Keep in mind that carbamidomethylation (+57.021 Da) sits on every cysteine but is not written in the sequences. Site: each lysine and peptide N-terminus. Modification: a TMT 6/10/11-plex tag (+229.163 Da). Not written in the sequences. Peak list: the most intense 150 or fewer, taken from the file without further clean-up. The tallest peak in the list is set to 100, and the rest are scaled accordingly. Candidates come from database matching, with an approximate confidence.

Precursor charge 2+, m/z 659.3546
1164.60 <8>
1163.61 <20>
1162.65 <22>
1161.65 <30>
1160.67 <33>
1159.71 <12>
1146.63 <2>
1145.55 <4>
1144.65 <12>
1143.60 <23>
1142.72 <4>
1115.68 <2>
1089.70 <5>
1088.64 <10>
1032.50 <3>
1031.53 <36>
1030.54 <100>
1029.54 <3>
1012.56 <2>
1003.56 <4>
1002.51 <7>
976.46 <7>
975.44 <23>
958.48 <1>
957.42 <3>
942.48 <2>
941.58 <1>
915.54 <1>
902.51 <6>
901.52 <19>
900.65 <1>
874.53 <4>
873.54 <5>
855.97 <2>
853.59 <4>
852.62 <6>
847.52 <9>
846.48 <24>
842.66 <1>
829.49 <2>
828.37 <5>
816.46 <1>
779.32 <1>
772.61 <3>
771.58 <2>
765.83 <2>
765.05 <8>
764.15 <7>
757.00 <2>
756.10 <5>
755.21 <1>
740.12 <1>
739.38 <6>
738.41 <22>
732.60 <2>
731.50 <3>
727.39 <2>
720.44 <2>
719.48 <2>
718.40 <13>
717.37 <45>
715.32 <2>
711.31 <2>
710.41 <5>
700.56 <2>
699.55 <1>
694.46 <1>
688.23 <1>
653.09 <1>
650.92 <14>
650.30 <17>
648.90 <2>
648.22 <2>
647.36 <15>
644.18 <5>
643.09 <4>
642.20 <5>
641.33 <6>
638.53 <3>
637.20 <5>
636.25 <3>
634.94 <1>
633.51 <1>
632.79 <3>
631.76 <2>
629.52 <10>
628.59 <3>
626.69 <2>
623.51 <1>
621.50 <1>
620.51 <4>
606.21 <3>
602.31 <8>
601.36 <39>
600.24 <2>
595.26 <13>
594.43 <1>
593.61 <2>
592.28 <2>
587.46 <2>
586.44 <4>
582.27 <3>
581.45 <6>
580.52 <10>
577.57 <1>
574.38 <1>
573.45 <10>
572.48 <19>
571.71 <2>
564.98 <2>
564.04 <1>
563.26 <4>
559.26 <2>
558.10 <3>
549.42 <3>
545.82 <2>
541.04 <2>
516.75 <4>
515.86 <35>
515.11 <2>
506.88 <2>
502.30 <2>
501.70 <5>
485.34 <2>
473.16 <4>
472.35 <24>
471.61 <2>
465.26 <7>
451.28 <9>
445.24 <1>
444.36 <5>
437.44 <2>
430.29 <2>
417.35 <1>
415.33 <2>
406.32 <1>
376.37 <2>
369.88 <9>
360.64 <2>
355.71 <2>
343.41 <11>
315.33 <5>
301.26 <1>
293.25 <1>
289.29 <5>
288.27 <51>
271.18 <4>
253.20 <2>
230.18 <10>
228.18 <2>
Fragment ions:
- 288.27: y2 +LR
- 580.52: y4 +YE
- 717.37: y5 +H
- 846.48: y6 +E
- 975.44: y7 +E
- 343.41: b1 +L
- 472.35: b2 +E
- 601.36: b3 +E
- 738.41: b4 +H
- 369.88: b4++
- 901.52: b5 +Y
- 451.28: b5++
- 1030.54: b6 +E
- 515.86: b6++
- 1143.60: b7 +L
- 572.48: b7++
- 271.18: y2-NH3
- 828.37: y6-H2O
- 957.42: y7-H2O
- 315.33: a1
- 444.36: a2
- 710.41: a4
- 873.54: a5
- 1002.51: a6
- 650.30: precursor-H2O++
- 473.16: b2 isotope
- 602.31: b3 isotope
- 718.40: y5 isotope
- 739.38: b4 isotope
- 847.52: y6 isotope
- 902.51: b5 isotope
- 976.46: y7 isotope
- 1031.53: b6 isotope
- 1144.65: b7 isotope
Likeliest peptide: LEEHYELR
Conf.: firm
PTMs: only the fixed ones | Calculated monoisotopic mass: 1316.6928 Da | Cleavages seen: 7 of 7 | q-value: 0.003 | Protein's organism: Homo sapiens | Measured neutral mass: 1316.695 Da | Order taken from the database: none

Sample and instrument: The sample was taken from Homo sapiens. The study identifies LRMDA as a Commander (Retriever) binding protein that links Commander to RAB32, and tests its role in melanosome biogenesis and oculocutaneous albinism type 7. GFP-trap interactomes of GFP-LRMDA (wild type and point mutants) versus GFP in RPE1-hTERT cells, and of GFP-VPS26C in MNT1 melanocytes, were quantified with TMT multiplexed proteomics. The sample: material: GFP-trap pulldown from cultured cells; treatment: GFP-trap pull-down; method: TMT 10plex, high-pH fractionated, SPS-MS3, Proteome Discoverer result file. Digestion: trypsin. How were the ions fragmented? By CID. Fragment masses are of low resolution, good to about 0.5 m/z.